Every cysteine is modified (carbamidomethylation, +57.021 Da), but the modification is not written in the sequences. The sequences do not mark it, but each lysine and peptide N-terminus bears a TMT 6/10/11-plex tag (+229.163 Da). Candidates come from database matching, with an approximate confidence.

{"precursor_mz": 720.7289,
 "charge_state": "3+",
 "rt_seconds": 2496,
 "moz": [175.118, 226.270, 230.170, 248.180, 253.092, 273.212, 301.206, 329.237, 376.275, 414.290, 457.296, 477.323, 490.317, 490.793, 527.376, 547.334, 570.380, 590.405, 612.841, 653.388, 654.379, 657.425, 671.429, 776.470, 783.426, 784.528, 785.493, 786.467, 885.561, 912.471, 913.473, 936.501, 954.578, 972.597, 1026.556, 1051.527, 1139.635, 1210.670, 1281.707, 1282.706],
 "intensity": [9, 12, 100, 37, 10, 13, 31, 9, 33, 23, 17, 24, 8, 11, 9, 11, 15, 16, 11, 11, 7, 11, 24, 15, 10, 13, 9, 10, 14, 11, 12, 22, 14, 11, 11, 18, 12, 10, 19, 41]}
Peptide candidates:
1) VQITLTSHDCGELTK [high]
Modified residues: only the fixed ones | Error: -0.6 ppm | Cleavages seen: 12 of 14
Interpreted peaks: cleaved tag 230.17, y1 376.28, b4 671.43, y2 477.32, y6 936.50, y7 1051.53, b2 457.30, y3 590.41, y5 776.47, b3 570.38, b6 885.56, b7-H2O 954.58, b9++ 612.84, b7 972.60, b1 329.24

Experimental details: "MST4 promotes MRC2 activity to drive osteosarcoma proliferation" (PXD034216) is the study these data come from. Species: Homo sapiens. Experimental condition: strain: SaOS-2; material: osteosarcoma cells; tmt mix: MST4 overexpression and empty vector control, three replicates each. Cleaved with trypsin. MS2 spectra: HCD, acquired on Orbitrap Fusion.